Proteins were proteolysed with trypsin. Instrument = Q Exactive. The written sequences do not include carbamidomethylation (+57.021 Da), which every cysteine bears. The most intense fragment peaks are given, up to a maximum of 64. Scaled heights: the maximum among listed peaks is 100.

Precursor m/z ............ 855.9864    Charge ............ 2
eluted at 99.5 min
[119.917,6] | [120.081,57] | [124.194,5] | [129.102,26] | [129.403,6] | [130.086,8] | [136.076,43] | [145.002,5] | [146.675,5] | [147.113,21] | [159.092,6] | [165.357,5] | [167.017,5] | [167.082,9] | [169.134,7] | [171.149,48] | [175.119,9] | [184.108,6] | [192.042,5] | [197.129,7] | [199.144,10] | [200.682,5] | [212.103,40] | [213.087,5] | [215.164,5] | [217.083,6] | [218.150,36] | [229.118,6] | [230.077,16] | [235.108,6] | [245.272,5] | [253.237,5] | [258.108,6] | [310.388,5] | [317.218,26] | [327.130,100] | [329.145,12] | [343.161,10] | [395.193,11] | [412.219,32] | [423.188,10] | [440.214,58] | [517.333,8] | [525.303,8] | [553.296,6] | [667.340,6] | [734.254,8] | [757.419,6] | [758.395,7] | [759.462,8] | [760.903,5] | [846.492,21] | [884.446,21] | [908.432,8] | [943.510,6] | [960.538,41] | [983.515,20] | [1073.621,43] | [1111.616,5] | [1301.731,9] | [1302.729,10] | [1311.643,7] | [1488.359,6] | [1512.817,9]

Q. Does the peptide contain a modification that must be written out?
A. No reportable modification.

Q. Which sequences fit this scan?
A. VVPNDILNSLETVVAK [99%]

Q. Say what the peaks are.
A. 129.102 y1-H2O, 130.086 y1-NH3, 147.113 y1, 171.149 a2, 199.144 b2, 218.150 y2, 317.218 y3, 327.130 int(PND), 343.161 int(NDI), 440.214 int(PNDI), 517.333 y5, 553.296 int(PNDIL), 667.340 int(PNDILN), 759.462 y7, 846.492 y8, 943.510 y9-NH3, 960.538 y9, 1073.621 y10, 1301.731 y12, 1302.729 y12 iso1, 1512.817 y14

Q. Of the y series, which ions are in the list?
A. y1, y2, y3, y5, y7, y8, y9, y10, y12 and y14.

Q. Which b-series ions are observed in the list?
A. b2.

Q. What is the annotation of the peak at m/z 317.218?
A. The peak at m/z 317.218 comes from y3, that is, the last 3 residues (VAK), charge 1+.

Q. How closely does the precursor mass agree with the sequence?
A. The m/z should be 855.9855 in theory, so the error is +1.1 ppm.